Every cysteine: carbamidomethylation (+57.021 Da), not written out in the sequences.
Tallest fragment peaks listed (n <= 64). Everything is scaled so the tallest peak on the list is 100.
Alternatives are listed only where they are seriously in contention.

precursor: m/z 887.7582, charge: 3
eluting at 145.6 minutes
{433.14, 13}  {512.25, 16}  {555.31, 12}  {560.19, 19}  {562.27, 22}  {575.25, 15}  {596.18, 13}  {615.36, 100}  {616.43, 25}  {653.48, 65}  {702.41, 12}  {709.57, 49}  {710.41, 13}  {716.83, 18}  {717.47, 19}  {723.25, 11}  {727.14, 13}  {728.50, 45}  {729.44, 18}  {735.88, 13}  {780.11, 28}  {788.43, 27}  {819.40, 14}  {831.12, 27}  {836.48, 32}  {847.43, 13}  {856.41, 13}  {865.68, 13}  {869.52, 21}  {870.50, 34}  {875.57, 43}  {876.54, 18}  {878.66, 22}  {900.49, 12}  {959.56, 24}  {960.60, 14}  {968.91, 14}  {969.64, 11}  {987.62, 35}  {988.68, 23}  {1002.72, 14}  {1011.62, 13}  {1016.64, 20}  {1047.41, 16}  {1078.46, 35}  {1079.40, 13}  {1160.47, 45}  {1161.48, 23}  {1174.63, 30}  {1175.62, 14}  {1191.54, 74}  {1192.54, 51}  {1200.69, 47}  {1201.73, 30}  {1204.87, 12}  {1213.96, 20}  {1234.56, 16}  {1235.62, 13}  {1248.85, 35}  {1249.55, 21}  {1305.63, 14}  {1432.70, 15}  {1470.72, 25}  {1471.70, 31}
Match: SGNSDVYINQIPGGQYTNLQFQAF (prob. 90%)
Mods: none
Calculated monoisotopic mass: 2660.2507 Da
Mass error: +0.8 ppm
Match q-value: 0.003
Neutral mass: 2660.253 Da
Specificity: one end was not made by the enzyme
Order not fixed by the main ion series: S1-V6, N9-Q10, P12-Y16, T17-L19, F21-A23
Identified fragments: {"y4": 512.25, "y13": 1470.72, "b6": 560.19, "b7": 723.25, "b8": 836.48, "b10": 1078.46, "b11": 1191.54, "b16^2+": 847.43, "b19^2+": 1011.62, "b23^2+": 1248.85, "b8-NH3": 819.40, "b11-NH3": 1174.63, "b19-H2O^2+": 1002.72, "a5": 433.14, "b10 isotope": 1079.40, "b11-NH3 isotope": 1175.62, "b11 isotope": 1192.54}

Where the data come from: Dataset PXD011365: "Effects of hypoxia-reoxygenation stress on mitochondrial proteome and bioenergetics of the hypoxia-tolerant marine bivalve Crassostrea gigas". The sample was prepared from Magallana gigas. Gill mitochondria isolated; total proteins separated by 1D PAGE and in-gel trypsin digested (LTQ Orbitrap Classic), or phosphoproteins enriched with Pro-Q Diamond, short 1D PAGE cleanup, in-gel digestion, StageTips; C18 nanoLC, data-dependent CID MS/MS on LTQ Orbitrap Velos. Recorded for this sample: material: gill mitochondria; extract: phosphoprotein-enriched mitochondrial proteins. Digestion protease: trypsin. Fragment ions were generated by CID. MS2 resolution: low (0.5 m/z tolerance).